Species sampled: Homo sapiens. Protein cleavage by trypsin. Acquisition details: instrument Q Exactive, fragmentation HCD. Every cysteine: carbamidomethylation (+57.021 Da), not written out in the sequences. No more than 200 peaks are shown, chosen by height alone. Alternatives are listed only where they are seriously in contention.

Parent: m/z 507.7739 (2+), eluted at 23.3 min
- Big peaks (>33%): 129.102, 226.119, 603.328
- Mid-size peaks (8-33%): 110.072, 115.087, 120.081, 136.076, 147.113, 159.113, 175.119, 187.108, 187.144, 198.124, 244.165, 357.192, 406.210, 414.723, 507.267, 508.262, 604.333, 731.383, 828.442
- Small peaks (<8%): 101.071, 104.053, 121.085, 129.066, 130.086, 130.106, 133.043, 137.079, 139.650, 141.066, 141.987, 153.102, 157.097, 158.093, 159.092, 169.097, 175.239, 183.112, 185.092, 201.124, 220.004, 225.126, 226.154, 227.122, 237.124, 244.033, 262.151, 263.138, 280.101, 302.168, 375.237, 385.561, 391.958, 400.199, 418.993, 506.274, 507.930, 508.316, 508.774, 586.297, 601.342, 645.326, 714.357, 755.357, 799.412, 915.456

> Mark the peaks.
y1 +R (175.119), y2 +S (262.151), y3 +I (375.237), y5 +PM (603.328), y5^2 (302.168), y6 +Q (731.383), y7 +P (828.442), y7^2 (414.723), b2 +VS (187.108), y1-NH3 (158.093), y5-NH3 (586.297), y6-NH3 (714.357), y6-H2O^2 (357.192), y7-NH3^2 (406.210), b2-H2O (169.097), a2 (159.113), internal SP-CO (157.097), internal IS-H2O (183.112), internal SP (185.092), internal PQ-CO (198.124), internal IS (201.124), internal PQ (226.119), Imm-Q (101.071), Imm-M (104.053), internal PQ M+1 (227.122), y5 M+1 (604.333)

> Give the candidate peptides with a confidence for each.
* VSPQPMISR | 0.99

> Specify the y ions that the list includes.
y1, y2, y3, y5, y6 and y7.